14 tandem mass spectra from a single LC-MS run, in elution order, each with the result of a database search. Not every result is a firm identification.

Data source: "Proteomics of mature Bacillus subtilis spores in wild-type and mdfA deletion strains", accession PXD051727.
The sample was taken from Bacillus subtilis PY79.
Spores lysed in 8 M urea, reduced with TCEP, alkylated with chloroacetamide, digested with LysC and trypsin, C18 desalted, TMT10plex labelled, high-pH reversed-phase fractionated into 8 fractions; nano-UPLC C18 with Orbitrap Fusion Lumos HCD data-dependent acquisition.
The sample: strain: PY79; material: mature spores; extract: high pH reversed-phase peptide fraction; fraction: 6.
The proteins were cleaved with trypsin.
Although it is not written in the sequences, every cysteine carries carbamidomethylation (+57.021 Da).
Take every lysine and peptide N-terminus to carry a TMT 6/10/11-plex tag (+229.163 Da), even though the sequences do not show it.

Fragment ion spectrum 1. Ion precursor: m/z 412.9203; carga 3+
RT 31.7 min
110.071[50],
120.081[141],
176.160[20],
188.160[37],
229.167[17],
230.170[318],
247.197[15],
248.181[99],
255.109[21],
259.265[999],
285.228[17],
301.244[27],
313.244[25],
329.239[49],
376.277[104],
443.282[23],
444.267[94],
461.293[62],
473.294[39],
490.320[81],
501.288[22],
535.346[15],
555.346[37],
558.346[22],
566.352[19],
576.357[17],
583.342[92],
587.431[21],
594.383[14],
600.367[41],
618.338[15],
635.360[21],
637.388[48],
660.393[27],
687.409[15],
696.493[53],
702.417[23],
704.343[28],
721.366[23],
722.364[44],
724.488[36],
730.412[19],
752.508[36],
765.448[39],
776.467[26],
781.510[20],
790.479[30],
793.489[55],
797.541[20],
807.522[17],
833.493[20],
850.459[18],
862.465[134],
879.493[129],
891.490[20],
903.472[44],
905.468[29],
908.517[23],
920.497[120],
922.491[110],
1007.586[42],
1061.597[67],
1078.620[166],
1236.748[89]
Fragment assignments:
ion	m/z
tag ion	230.170
a1	301.244
b1	329.239
y1	376.277
y2-17	473.294
y2	490.320
b4	660.393
y6-17	891.490
y6	908.517
prec	1236.748
Peptide matches:
1. VM[+15.9949]AISNK [0.30]
2. anything else [0.70]
Observed mass: 1235.739 Da

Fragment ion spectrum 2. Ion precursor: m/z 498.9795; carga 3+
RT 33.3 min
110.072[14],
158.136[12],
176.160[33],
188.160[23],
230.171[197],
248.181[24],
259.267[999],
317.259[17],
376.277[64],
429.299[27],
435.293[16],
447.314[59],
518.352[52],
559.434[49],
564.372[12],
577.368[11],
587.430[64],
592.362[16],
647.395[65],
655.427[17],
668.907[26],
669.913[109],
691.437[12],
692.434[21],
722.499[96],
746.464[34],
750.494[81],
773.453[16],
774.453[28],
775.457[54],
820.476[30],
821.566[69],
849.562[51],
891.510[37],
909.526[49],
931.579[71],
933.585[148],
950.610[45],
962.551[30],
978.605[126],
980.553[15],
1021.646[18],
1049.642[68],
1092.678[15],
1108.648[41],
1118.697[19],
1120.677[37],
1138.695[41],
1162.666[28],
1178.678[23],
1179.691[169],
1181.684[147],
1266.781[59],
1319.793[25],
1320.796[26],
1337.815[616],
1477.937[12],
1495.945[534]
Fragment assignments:
ion	m/z
tag ion	230.171
y1	376.277
y2-18	429.299
y2	447.314
y6	1118.697
Peptide matches:
1. FGKEQAK [0.55]
2. anything else [0.45]
Observed mass: 1493.917 Da

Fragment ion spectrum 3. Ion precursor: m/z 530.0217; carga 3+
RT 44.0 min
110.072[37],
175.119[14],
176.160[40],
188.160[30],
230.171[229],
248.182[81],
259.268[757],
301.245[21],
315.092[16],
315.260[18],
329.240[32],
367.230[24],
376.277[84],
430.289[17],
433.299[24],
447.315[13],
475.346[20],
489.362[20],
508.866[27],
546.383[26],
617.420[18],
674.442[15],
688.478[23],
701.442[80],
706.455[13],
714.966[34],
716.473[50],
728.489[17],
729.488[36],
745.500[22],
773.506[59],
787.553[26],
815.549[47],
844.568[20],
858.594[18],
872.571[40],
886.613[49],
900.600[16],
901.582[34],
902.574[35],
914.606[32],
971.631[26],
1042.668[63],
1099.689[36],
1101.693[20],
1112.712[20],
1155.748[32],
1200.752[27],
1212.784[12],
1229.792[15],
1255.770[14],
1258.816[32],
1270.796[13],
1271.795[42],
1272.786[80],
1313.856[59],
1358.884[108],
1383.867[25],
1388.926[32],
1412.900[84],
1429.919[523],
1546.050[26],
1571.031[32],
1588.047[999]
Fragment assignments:
ion	m/z
tag ion	230.171
y1	376.277
y2	433.299
y3	546.383
b7	1212.784
prec	1588.047
Peptide matches:
1. KGRELLGK [0.50]
2. VTVKPEVK with an M+1 precursor [0.25]
3. anything else [0.25]
Observed mass: 1587.043 Da

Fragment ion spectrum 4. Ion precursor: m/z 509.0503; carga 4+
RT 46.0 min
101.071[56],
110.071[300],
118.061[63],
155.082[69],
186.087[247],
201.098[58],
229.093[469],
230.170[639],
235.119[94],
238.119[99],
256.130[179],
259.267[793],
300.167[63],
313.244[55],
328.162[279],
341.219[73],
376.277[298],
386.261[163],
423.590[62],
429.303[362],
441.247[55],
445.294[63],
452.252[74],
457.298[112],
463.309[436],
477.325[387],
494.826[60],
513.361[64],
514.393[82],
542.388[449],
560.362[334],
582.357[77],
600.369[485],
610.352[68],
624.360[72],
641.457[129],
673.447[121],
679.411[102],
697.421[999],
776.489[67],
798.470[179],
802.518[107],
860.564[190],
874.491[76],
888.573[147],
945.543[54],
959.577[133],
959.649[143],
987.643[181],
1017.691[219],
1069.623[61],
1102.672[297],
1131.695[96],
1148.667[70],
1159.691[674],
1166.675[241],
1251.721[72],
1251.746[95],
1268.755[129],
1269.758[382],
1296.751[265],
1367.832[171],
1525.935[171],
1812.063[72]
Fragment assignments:
ion	m/z
Imm-H	110.071
tag ion	230.170
y1	376.277
y2	477.325
y3-64	560.362
y3	624.360
y4-64	673.447
b4	888.573
a5	959.649
b5	987.643
b6	1102.672
a7	1131.695
b7	1159.691
a8	1268.755
b8	1296.751
Peptide matches:
1. KGPFVDGHLM[+15.9949]TK [0.99]
Mass error: -1.3 ppm; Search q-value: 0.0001; Protein's organism: Bacillus subtilis; Observed mass: 2032.172 Da

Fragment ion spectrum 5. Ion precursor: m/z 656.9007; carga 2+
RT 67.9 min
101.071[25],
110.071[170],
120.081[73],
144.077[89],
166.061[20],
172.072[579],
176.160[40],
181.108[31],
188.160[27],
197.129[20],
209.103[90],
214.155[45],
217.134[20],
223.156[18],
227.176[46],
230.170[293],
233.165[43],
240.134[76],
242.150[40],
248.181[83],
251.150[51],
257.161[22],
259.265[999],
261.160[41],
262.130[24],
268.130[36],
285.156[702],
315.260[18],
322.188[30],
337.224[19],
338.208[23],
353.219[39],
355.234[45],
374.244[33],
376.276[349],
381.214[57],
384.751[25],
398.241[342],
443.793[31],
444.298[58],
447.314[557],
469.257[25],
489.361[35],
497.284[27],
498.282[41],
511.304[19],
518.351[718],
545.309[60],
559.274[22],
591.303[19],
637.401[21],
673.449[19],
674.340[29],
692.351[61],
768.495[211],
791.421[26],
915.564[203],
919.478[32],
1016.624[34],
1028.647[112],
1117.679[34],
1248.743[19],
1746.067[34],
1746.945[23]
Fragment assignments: no ion series assigned
Peptide matches: no confident match
Observed mass: 1311.787 Da

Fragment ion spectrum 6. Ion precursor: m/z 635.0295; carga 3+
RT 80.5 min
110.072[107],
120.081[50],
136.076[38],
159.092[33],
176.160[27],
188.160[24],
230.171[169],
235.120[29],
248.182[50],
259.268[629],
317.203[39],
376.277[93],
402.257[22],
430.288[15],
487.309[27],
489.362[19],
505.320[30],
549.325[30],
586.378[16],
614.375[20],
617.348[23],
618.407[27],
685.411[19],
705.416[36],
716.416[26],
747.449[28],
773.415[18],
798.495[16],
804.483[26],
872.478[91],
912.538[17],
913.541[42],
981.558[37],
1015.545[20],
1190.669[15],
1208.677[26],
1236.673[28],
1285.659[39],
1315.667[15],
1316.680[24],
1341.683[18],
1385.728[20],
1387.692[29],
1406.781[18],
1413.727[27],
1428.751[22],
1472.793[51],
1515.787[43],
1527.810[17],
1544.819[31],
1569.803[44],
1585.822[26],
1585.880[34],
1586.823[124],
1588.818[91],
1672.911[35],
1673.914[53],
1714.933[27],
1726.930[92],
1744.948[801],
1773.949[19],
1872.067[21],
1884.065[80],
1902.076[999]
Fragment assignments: no ion series assigned
Peptide matches: unidentified
Observed mass: 1902.067 Da
A peptide near this m/z would explain some peaks: TAFVGVHTGHLGFYADWVPHEIEK/5 at m/z 634.54, with y1 376.277, b2 402.257, y2 505.320, b3 549.325, y3 618.407, b5 705.416, y4 747.449, b6 804.483, y6 981.558, b10 1236.673, b12 1406.781

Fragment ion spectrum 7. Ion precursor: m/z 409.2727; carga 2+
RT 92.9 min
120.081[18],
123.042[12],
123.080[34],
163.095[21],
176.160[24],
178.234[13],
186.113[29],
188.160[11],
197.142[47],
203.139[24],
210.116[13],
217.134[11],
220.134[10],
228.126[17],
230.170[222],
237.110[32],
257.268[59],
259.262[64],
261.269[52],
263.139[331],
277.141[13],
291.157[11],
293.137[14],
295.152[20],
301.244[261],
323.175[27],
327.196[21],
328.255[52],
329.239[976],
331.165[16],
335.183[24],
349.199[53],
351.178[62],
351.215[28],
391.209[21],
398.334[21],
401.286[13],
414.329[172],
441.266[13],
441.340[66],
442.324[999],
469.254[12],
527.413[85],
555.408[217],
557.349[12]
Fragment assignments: no ion series assigned
Peptide matches: no peptide assigned
Observed mass: 816.531 Da

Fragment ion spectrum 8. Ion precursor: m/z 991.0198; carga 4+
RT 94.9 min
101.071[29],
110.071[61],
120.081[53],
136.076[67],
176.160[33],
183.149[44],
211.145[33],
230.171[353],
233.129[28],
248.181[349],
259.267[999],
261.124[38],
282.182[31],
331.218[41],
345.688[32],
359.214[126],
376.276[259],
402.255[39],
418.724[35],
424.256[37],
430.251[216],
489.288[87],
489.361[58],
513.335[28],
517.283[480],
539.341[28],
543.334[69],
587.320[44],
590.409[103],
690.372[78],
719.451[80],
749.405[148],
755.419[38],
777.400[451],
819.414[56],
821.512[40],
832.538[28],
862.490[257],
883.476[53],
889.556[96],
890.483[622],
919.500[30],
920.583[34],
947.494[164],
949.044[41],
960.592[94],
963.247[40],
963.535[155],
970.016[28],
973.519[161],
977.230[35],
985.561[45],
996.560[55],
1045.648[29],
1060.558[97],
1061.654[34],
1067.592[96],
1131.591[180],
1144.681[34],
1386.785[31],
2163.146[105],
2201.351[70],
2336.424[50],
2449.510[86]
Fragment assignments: no ion series assigned
Peptide matches: unidentified
Observed mass: 3960.050 Da

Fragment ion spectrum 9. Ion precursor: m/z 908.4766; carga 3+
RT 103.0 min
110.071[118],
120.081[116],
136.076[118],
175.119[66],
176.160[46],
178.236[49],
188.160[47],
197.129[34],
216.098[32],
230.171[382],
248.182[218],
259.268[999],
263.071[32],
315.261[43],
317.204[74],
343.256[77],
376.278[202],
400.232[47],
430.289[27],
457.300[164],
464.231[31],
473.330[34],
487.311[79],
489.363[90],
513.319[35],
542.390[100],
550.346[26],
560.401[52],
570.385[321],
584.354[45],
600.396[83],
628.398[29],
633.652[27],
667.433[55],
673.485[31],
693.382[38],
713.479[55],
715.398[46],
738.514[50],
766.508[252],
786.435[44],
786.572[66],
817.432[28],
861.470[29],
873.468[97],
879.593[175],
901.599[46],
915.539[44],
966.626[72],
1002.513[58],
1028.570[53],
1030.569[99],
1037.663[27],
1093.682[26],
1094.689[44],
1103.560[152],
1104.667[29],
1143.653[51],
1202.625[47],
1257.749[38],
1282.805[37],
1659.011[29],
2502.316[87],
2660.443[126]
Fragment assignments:
ion	m/z
y1	175.119
int(SAG)	216.098
tag ion	230.171
a1	315.261
b1	343.256
y4-64	400.232
b2	457.300
y4	464.231
y5-64	513.319
a3	542.390
b3	570.385
y6-64	584.354
b4	667.433
a5	738.514
b5	766.508
b6	879.593
b7	966.626
b8	1037.663
b9	1094.689
Peptide matches:
1. LNIPVISAGMDTVTESAM[+15.9949]AIAM[+15.9949]AR [0.55]
2. LNIPVISAGM[+15.9949]DTVTESAMAIAM[+15.9949]AR [0.30]
3. anything else [0.15]
Protein's organism: Bacillus subtilis; Observed mass: 2722.408 Da

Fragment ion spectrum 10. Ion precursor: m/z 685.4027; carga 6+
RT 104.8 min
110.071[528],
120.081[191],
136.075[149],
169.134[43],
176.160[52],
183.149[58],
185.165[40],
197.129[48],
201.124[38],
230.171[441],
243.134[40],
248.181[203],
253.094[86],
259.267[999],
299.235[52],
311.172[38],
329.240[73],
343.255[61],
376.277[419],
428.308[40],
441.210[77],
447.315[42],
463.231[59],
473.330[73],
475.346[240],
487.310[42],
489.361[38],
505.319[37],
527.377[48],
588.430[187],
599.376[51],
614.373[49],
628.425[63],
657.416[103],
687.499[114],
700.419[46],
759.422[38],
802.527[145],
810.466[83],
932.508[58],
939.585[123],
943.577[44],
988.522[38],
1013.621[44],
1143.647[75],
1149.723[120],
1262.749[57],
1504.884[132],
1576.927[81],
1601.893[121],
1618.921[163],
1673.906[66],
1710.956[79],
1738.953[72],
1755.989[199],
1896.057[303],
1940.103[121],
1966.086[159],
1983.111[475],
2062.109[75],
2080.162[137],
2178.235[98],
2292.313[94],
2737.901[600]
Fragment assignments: no ion series assigned
Peptide matches: no reliable match
Observed mass: 4106.373 Da

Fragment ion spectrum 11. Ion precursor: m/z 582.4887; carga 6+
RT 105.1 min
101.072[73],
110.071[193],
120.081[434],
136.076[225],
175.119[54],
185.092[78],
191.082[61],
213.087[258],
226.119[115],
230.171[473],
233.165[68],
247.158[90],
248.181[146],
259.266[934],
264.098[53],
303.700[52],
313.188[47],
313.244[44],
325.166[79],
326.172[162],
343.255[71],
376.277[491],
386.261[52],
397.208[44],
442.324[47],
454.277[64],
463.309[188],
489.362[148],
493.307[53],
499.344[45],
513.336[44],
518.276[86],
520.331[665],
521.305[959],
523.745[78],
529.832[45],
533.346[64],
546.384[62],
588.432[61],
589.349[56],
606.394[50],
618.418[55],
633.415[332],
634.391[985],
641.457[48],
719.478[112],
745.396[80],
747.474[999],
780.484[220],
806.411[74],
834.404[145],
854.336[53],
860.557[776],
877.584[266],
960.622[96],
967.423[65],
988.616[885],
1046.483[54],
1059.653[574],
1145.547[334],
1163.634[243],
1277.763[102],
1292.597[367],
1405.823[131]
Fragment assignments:
ion	m/z
Imm-Q	101.072
Imm-H	110.071
Imm-F	120.081
int(PD-28)	185.092
int(PD)	213.087
tag ion	230.171
int(LQA)	313.188
int(LPD)	326.172
y1	376.277
int(ALPD)	397.208
y2	463.309
a3	493.307
y3	520.331
b3	521.305
a4	606.394
y4	633.415
b4	634.391
a5	719.478
b5	747.474
y5	780.484
b6	860.557
a7	960.622
b7	988.616
b8	1059.653
Peptide matches:
1. GPHILLQALPDIIEEHPDVM[+15.9949]M[+15.9949]VFIGSK [0.90]
Mass error: +2.0 ppm; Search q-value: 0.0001; Protein's organism: Bacillus subtilis; Observed mass: 3488.889 Da

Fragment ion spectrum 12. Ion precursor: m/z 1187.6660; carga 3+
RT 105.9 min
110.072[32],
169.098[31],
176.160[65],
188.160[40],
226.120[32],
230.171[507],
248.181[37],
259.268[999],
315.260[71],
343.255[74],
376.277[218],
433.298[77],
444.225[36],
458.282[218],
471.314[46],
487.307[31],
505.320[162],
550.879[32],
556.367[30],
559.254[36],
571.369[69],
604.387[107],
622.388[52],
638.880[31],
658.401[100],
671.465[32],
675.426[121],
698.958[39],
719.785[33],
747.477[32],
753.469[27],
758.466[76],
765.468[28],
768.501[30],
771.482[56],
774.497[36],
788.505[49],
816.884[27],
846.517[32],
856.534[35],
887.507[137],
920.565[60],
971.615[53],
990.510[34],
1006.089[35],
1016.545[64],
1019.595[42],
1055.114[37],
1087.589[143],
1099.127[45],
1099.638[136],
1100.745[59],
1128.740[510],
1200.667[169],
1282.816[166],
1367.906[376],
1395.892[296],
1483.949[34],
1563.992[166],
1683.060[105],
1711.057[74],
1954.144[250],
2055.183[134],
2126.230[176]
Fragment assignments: no ion series assigned
Peptide matches: unidentified
Observed mass: 3559.976 Da

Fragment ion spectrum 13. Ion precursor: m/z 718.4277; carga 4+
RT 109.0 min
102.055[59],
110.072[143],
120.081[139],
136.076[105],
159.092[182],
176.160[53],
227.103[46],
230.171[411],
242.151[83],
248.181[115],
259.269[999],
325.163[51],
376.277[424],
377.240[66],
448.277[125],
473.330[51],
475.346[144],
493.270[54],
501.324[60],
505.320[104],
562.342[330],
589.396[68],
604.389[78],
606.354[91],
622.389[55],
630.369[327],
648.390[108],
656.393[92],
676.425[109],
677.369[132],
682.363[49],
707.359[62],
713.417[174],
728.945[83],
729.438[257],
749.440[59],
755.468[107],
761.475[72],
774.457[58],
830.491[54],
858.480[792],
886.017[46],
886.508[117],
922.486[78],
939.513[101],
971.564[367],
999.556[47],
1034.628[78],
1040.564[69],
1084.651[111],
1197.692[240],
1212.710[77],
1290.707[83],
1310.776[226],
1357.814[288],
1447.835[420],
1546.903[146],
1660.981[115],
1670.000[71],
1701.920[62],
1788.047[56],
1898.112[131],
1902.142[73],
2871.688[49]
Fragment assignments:
ion	m/z
Imm-E	102.055
Imm-H	110.072
Imm-Y	136.076
tag ion	230.171
y1	376.277
a3	473.330
b3	501.324
y2	505.320
y3	562.342
b4	630.369
b5	729.438
b6	858.480
b7	971.564
b8	1084.651
b9	1212.710
Peptide matches:
1. GTLEVEIIQLVHLYKNGEK [0.99]
Mass error: -2.4 ppm; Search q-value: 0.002; Protein's organism: Bacillus subtilis; Observed mass: 2869.682 Da

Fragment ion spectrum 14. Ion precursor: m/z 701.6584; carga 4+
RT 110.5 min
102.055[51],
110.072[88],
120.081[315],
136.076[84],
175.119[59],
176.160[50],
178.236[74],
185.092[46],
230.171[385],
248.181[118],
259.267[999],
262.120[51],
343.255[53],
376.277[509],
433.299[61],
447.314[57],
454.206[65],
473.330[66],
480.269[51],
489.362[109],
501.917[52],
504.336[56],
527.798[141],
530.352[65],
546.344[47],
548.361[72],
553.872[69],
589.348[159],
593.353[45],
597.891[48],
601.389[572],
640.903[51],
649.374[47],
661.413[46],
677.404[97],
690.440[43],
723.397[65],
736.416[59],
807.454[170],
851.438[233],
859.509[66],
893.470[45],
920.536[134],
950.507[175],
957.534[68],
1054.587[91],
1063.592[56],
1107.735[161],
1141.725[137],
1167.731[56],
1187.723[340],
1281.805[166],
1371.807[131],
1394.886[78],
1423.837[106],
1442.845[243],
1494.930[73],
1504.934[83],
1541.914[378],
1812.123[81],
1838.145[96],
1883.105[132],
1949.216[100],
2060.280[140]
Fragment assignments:
ion	m/z
Imm-E	102.055
Imm-F	120.081
tag ion	230.171
y1	376.277
y2	447.314
y3-18	530.352
y3	548.361
y4	677.404
b6	1187.723
b8	1371.807
b9	1442.845
b10	1541.914
b13	1883.105
Peptide matches:
1. FKQEPVPSAVILDMLETAK [0.99]
Mass error: -4.6 ppm; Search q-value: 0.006; Protein's organism: Bacillus subtilis; Observed mass: 2802.604 Da
Probably mixed in: SYLEEVINETLSSPLYKK/4 at m/z 700.90, with b2 480.269, b3 593.353, b5 851.438, b6 950.507, b7 1063.592, y9 1494.930